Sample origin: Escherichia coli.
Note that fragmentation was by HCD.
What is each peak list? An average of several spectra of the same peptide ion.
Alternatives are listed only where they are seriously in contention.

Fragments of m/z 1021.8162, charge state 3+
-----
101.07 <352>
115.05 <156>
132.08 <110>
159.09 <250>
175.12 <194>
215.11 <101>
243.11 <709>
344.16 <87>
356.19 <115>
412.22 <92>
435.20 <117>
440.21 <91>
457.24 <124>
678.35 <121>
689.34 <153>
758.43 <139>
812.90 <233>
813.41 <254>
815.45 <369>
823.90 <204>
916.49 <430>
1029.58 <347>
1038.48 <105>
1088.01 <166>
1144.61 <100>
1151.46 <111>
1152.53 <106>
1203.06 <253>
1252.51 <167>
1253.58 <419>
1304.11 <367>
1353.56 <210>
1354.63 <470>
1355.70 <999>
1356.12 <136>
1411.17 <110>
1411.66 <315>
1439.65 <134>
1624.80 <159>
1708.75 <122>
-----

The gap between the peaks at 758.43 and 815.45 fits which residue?
The gap comes to 57.02. The residue that fits is glycine (G), residue mass 57.02.

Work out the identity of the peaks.
ion	m/z
y1 +R	175.12
y3 +ME	435.20
y6 +PLL	758.43
y7 +G	815.45
y8 +T	916.49
y9 +L	1029.58
y10 +D	1144.61
y12 +PN	1355.70
y12++	678.35
y15 +PGD	1624.80
y15++	812.90
y18++ +E(na)NW	1038.48
y19++ +V	1088.01
y20++ +E	1152.53
y21++ +T	1203.06
y23++ +TT	1304.11
y24++ +T	1354.63
y25++ +L	1411.17
b2 +GG	115.05
b3 +Q	243.11
b4 +L	356.19
b5 +T	457.24
b13	1439.65
b16 +PGD	1708.75
b5-NH3	440.21
a3	215.11
a13	1411.66
Q immonium	101.07
W immonium	159.09
y15++ isotope	813.41

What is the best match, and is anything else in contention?
GGQLTTTTEVENWPGDPNDLTGPLLMER with a sodium ion in place of a proton (+21.982 Da); the site is not settled 0.99

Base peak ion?
It is y12 at m/z 1355.70: the last 12 residues (PNDLTGPLLMER), charge 1+.